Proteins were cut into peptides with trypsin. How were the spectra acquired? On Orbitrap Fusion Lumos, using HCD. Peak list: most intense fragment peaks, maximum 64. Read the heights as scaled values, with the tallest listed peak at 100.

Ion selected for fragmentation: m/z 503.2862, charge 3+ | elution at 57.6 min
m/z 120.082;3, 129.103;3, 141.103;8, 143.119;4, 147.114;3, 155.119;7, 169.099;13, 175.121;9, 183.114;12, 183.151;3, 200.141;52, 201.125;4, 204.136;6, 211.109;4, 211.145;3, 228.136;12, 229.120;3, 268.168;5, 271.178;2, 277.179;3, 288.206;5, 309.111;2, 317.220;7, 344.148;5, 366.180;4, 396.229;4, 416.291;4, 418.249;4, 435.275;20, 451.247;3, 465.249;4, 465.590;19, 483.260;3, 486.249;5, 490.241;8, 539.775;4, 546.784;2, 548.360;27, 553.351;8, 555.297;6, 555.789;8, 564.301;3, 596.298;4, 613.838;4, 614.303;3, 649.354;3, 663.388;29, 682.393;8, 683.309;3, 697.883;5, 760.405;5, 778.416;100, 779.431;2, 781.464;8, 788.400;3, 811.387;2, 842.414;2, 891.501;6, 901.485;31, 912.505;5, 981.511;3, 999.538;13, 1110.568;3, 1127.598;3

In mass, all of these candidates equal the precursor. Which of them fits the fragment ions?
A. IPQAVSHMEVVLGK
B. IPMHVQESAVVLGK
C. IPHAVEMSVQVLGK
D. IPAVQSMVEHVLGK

D, that is, IPAVQSMVEHVLGK.

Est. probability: 99%
Fragment ions:
- y(1)-H2O, 129.103
- y(1), 147.114
- a(2), 183.151
- y(2), 204.136
- b(2), 211.145
- y(5)^2, 277.179
- y(3), 317.220
- y(4), 416.291
- y(13)^3, 465.590
- b(10)^2, 546.784
- y(5), 553.351
- y(10)-H2O^2, 555.297
- y(10)-NH3^2, 555.789
- y(10)^2, 564.301
- y(11)^2, 613.838
- y(12)^2, 649.354
- y(6), 682.393
- y(13)^2, 697.883
- y(7), 781.464
- y(8), 912.505
- y(9), 999.538
- y(10)-NH3, 1110.568
- y(10), 1127.598
Likely interfering peptide: NLDDIFLR (2+), giving y(1) 175.121, b(2) 228.136, y(2) 288.206, y(3) 435.275, y(4) 548.360, y(5) 663.388, y(6) 778.416, y(7) 891.501